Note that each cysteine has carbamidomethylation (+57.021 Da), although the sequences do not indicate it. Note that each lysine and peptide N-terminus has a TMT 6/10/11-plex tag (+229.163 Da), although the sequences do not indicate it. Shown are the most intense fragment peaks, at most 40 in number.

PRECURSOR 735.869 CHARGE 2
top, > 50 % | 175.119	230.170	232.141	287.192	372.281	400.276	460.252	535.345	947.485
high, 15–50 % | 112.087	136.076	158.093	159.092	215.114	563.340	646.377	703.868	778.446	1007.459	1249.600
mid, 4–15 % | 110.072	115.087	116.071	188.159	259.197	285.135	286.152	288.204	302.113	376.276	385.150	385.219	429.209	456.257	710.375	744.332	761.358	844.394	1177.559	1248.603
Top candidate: GIYM(+15.99)WDVEGR [near certain]
PTMs: oxidation on M4; Molecular formula: C63[13C]4H100N15[15N]O19S; Share of listed intensity explained: 81%; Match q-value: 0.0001; Organism: Mus musculus; Neutral mass: 1469.723 Da
Ions assigned: {"y2": 232.141, "y4": 460.252, "b6-CH4SO": 947.485, "tag ion": 230.170, "a2": 372.281, "a3": 535.345, "b1": 287.192, "b2": 400.276, "y1": 175.119, "b3": 563.340, "precursor-CH4SO^2+": 703.868, "b4-CH4SO": 646.377, "y1-NH3": 158.093, "imm. W": 159.092, "y2-NH3": 215.114, "y8-CH4SO": 1007.459, "imm. Y": 136.076, "imm. R-NH3": 112.087, "y7-CH4SO": 844.394, "y6": 761.358, "y6-NH3": 744.332, "a1": 259.197, "int WD": 302.113, "b4": 710.375}

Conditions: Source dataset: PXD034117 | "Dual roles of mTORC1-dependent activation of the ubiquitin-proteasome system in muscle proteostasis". The sample is from Mus musculus. Sample conditions: material: skeletal muscle. Protein cleavage by trypsin. Instrument = Q Exactive HF.